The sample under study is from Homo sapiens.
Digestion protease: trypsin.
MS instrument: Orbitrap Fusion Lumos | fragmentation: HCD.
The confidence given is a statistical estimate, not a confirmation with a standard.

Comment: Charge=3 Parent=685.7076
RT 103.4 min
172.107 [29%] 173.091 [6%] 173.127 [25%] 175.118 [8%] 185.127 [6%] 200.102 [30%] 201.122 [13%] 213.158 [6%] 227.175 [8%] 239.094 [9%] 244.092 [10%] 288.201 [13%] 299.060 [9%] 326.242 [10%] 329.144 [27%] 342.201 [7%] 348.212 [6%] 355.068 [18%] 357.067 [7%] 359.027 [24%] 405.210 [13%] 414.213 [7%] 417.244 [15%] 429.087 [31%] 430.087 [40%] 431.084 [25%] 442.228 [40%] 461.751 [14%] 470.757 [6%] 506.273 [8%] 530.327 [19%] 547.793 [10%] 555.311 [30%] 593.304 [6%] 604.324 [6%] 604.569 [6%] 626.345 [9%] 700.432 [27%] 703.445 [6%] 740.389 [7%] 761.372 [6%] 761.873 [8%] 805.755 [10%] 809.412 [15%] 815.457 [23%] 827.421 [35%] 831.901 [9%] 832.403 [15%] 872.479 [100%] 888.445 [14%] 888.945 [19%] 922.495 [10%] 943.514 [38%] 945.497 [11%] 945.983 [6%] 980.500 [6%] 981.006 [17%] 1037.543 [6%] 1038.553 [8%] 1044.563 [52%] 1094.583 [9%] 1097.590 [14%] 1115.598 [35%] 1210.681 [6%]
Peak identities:
- y1, 175.118
- y2, 288.201
- y3, 417.244
- y4, 530.327
- y6, 700.432
- y7, 815.457
- y8, 872.479
- y9, 943.514
- y10, 1044.563
- y11, 1115.598
- b2, 200.102
- b3, 329.144
- b4, 442.228
- b5, 555.311
- b6, 626.345
- b7, 740.389
- b8, 827.421
- y11-H2O, 1097.590
- y12-H2O, 1210.681
- b8-H2O, 809.412
- b9-H2O, 922.495
- b11-H2O, 1094.583
- a2, 172.107
- AT internal, 173.091
- SL-CO internal, 173.127
- IA internal, 185.127
- SL internal, 201.122
- LI internal, 227.175
- AGD internal, 244.092
Proposed peptide: [+57.0215]-AAELIANSLATAGDGLIELR, probability 60%; or something unlisted, probability 40%
Precursor neutral mass: 2054.101 Da